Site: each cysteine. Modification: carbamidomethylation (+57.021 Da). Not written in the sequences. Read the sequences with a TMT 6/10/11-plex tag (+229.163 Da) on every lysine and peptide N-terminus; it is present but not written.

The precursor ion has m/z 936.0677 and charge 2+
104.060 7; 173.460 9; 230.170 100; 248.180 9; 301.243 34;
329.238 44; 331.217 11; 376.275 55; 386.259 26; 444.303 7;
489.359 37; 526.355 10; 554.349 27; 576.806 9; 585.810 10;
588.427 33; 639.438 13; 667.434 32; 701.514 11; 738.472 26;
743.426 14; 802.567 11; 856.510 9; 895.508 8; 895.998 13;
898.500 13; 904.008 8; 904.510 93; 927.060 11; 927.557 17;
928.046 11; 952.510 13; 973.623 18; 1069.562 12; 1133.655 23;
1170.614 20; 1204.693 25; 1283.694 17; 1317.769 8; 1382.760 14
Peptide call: VGPALACGNTIVLK, probability 90%
Monoisotopic mass: 1870.1116 Da
Error: +4.9 ppm
Measured neutral mass: 1870.121 Da
Residues whose order the peaks leave open: P3-A4, G8-N9
Marked peaks:
y1+: 376.275
y2+: 489.359
y3+: 588.427
y4+: 701.514
y5+: 802.567
y7+: 973.623
y8+: 1133.655
y9+: 1204.693
y10+: 1317.769
b1+: 329.238
b2+: 386.259
b4+: 554.349
b5+: 667.434
b6+: 738.472
b7+: 898.500
b9+: 1069.562
b10+: 1170.614
b11+: 1283.694
b12+: 1382.760
a1+: 301.243
a4+: 526.355
a5+: 639.438
parent-H2O++: 927.060
parent-NH3++: 927.557
cleaved tag: 230.170

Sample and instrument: The sample was sourced from Arabidopsis thaliana. Sample details: material: seedling. The protease here was trypsin. MS/MS on Q Exactive, fragmentation by HCD.